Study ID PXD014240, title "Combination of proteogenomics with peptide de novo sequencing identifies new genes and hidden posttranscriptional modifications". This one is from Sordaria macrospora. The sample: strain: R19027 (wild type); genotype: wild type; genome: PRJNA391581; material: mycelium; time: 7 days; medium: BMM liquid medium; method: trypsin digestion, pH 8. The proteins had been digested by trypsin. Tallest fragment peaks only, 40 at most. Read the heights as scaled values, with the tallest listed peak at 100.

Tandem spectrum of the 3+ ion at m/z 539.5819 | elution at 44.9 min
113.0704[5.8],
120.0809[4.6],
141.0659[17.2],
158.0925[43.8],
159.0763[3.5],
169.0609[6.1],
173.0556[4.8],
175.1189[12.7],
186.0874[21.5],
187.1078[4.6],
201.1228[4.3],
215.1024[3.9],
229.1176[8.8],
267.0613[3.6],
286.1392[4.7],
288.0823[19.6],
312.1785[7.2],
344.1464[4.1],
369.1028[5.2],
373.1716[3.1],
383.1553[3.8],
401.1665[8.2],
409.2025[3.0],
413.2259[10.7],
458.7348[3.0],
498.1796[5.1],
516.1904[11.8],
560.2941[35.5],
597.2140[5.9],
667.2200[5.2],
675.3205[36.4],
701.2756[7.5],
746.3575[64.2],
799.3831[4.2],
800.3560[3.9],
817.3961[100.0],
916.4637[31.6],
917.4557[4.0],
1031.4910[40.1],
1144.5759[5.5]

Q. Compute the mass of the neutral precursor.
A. In daltons, 1615.724, from (m/z − 1.00728) × 3.

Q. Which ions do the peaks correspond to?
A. 817.3961 -> y7, 746.3575 -> y6, 158.0925 -> a2, 1031.4910 -> y9, 675.3205 -> y5, 560.2941 -> y4, 916.4637 -> y8, 186.0874 -> b2, 288.0823 -> internal DGD, 175.1189 -> y1, 413.2259 -> y3, 229.1176 -> internal DL, 401.1665 -> internal DGDL, 701.2756 -> b7, 312.1785 -> y2, 169.0609 -> b2-17, 1144.5759 -> y10, 173.0556 -> internal DG, 286.1392 -> internal GDL, 187.1078 -> internal DV-28, 120.0809 -> Imm-F, 201.1228 -> internal DL-28, 799.3831 -> y7-18, 344.1464 -> internal DLD, 215.1024 -> internal DV, 409.2025 -> y7^2+, 458.7348 -> y8^2+

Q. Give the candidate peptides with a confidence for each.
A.
1) NADGDLDVAADFTHR (confident, 99%)